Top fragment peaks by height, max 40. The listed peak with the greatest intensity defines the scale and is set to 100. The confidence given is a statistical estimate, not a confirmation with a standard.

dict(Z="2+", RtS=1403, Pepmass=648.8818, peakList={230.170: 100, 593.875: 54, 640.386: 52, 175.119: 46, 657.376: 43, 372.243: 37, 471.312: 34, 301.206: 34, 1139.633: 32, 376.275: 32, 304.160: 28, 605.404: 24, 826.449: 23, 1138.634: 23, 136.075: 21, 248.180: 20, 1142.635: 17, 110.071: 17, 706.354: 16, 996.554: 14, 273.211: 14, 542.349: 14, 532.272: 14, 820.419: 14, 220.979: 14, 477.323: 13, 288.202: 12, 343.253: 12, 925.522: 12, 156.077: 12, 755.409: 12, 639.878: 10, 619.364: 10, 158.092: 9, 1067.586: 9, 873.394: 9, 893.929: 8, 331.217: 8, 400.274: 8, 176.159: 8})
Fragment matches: [(376.275, "y1 +K[TMT6plex]"), (477.323, "y2 +T"), (640.386, "y3 +Y"), (755.409, "y4 +D"), (826.449, "y5 +A"), (925.522, "y6 +V"), (996.554, "y7 +A"), (301.206, "b1 +[TMT6plex]-A"), (372.243, "b2 +A"), (471.312, "b3 +V"), (542.349, "b4 +A"), (657.376, "b5 +D"), (273.211, "a1"), (639.878, "p-H2O²⁺"), (136.075, "imm(Y)"), (230.170, "tag ion")]
Top hit: [TMT6plex]-AAVADYTK[TMT6plex], probability 0.99
PTMs: a TMT 6/10/11-plex tag on the N-terminus and a TMT 6/10/11-plex tag on K8; Elemental formula: C53[13C]8H99N11[15N]2O17; Monoisotopic mass: 1295.7491 Da; Cleavages seen: 7 of 7; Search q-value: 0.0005; Precursor neutral mass: 1295.749 Da

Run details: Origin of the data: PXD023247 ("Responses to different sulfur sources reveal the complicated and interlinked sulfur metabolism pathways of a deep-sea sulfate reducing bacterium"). The sample was prepared from Oceanidesulfovibrio marinus. Sample conditions: run type: fraction series; strain: CS1; material: cells. Proteins were cut into peptides with trypsin. MS instrument: Q Exactive Plus | fragmentation: HCD.